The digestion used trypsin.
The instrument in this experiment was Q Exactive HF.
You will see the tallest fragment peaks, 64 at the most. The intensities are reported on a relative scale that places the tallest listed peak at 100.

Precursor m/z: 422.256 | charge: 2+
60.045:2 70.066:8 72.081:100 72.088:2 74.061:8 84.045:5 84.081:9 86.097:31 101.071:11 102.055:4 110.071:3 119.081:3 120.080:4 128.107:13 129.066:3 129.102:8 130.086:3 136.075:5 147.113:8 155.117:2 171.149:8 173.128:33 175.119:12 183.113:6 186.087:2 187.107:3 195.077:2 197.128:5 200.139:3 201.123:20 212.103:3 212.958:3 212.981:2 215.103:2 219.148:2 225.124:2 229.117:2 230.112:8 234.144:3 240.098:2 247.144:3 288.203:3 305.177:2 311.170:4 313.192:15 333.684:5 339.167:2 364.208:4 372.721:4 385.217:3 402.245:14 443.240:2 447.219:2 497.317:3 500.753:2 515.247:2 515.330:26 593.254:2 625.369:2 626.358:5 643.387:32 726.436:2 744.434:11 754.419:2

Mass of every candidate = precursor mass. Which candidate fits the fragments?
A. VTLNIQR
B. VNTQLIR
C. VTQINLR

It's C: VTQINLR.

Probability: 99%
Explained peaks: {"immonium V": 72.081, "a2": 173.128, "y5": 643.387, "immonium L/I": 86.097, "y4": 515.330, "b2": 201.123, "y3": 402.245, "y1": 175.119, "immonium Q": 101.071, "y6": 744.434, "immonium T": 74.061, "internal-TQ": 230.112, "b2-18": 183.113, "immonium Q-17": 84.045, "y5-17": 626.358, "b3-18": 311.170, "y6^2": 372.721, "y6-17^2": 364.208, "y4-18": 497.317, "y2": 288.203, "y3-17": 385.217, "internal-TQ-18": 212.103}